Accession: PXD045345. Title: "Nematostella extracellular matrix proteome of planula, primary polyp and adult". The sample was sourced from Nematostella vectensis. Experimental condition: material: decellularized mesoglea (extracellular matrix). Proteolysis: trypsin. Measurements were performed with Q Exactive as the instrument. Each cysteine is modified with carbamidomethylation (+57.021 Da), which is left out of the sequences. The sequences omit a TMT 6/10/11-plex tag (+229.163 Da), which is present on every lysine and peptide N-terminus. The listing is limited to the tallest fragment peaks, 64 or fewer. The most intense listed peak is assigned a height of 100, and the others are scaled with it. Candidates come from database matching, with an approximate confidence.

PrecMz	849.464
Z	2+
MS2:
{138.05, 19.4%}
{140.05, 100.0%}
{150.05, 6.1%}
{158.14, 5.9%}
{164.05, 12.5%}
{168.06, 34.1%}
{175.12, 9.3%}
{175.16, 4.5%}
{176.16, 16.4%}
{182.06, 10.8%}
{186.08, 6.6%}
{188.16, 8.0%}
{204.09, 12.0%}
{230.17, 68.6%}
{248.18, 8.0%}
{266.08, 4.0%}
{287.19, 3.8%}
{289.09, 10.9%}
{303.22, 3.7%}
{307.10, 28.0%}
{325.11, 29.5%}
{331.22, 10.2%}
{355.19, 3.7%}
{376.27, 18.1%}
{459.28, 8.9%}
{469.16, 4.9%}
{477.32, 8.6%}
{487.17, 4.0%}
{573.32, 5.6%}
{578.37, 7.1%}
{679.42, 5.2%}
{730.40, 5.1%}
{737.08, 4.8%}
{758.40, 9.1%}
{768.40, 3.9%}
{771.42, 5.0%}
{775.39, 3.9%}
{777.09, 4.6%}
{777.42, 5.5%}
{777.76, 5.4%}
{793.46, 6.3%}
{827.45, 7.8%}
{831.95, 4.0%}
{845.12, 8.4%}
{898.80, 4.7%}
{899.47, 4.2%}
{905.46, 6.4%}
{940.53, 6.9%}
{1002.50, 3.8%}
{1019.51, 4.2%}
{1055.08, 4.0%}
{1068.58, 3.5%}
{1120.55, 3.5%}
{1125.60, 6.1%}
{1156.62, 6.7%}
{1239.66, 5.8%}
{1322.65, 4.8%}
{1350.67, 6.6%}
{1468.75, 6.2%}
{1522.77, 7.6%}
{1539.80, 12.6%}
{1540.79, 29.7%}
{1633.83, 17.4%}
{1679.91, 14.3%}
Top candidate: TQNGQFNTTTK (near certain)
Modifications: only the fixed ones; Intensity explained: 29%; Bonds covered: 10 of 10; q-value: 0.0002; From protein: Uncharacterized protein (NEMVEDRAFT_v1g172947, A7SPP7); Residues: 198-208; Taxon: Nematostella vectensis; Precursor neutral mass: 1696.913 Da; Order not shown by the fragments: none
Labelled peaks: 230.17 [cleaved tag]; 376.27 [y1]; 331.22 [b1]; 758.40 [b5]; 459.28 [b2]; 477.32 [y2]; 578.37 [y3]; 940.53 [y6]; 1350.67 [y10-NH3]; 905.46 [b6]; 793.46 [y5]; 1125.60 [y8]; 1239.66 [y9]; 573.32 [b3]; 679.42 [y4]; 730.40 [a5]; 1322.65 [b10]; 1019.51 [b7]; 303.22 [a1]; 1120.55 [b8]; 1068.58 [y7]